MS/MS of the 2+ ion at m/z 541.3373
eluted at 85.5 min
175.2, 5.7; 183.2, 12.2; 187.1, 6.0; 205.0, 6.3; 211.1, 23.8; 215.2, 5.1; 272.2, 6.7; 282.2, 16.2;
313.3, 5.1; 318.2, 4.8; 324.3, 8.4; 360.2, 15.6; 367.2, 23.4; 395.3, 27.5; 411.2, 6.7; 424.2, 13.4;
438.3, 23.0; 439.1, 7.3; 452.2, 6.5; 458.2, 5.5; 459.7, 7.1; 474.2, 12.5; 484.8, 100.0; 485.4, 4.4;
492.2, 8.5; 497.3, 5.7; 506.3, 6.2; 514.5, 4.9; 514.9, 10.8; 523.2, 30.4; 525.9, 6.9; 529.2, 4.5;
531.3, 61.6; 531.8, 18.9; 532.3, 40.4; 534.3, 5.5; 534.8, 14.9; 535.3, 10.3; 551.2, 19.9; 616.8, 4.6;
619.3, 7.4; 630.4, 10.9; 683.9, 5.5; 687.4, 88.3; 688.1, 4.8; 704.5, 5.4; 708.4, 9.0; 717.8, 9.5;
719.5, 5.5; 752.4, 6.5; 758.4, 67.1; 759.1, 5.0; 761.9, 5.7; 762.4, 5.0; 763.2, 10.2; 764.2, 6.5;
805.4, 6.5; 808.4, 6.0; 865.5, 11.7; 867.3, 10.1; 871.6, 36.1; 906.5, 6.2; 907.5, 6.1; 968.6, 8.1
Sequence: LPLAGVGSLVR
Confidence: very high, 99%
PTMs: none
Calculated mass: 1080.6655 Da
Precursor error: -5.1 ppm
Cleavages seen: 9 of 10
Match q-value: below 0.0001
Source protein: Uncharacterized protein (AB1Y20_014157, A0AB34IFD0)
Species: Prymnesium parvum
Measured neutral mass: 1080.660 Da
Residues whose order the peaks leave open: S8-L9
Ions assigned: 175.2: y1 | 474.2: y4 | 531.3: y5 | 630.4: y6 | 687.4: y7 | 758.4: y8 | 871.6: y9 | 968.6: y10 | 484.8: y10++ | 211.1: b2 | 324.3: b3 | 395.3: b4 | 452.2: b5 | 551.2: b6 | 808.4: b9 | 183.2: a2 | 367.2: a4

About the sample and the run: Source organism: Prymnesium parvum. Protein cleavage by trypsin. Run on Orbitrap Fusion, fragmented with CID. The fragment scans are low resolution (about ±0.5 m/z).